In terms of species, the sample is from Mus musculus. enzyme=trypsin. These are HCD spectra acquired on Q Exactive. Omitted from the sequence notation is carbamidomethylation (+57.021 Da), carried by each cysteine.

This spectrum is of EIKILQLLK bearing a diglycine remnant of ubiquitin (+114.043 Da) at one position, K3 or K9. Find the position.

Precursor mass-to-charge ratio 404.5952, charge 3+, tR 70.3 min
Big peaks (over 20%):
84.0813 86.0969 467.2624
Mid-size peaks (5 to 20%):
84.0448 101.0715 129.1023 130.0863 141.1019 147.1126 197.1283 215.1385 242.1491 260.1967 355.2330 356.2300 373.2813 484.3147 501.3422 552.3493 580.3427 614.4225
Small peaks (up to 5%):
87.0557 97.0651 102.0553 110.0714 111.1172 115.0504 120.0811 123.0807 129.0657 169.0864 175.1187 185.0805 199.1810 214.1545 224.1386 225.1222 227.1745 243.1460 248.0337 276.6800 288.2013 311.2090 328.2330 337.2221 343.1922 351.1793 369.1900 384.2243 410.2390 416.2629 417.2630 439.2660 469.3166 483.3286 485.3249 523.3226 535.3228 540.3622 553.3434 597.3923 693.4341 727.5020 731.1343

The site turns out to be K3: EIK(gg)ILQLLK. Checked against y1 at 147.1126, y2 at 260.1967 and y5 at 614.4225: K3 fits, no fit for K9.

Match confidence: 0.99
Annotation: 84.0448 -> Imm-E-H2O | 84.0813 -> Imm-K-NH3 | 86.0969 -> Imm-L/I | 101.0715 -> Imm-Q | 102.0553 -> a1 | 129.1023 -> y1-H2O | 130.0863 -> y1-NH3 | 147.1126 -> y1 | 199.1810 -> internal IL-CO | 214.1545 -> internal LQ-CO | 215.1385 -> a2 | 225.1222 -> b2-H2O | 227.1745 -> internal IL | 242.1491 -> internal LQ | 260.1967 -> y2 | 328.2330 -> internal IK(gg)-CO | 355.2330 -> internal ILQ | 356.2300 -> internal IK(gg) | 373.2813 -> y3 | 467.2624 -> b3-H2O | 469.3166 -> internal IK(gg)I | 483.3286 -> y4-H2O | 484.3147 -> y4-NH3 | 485.3249 -> y7(2+) | 501.3422 -> y4 | 580.3427 -> b4-H2O | 597.3923 -> y5-NH3 | 614.4225 -> y5 | 693.4341 -> b5-H2O | 727.5020 -> y6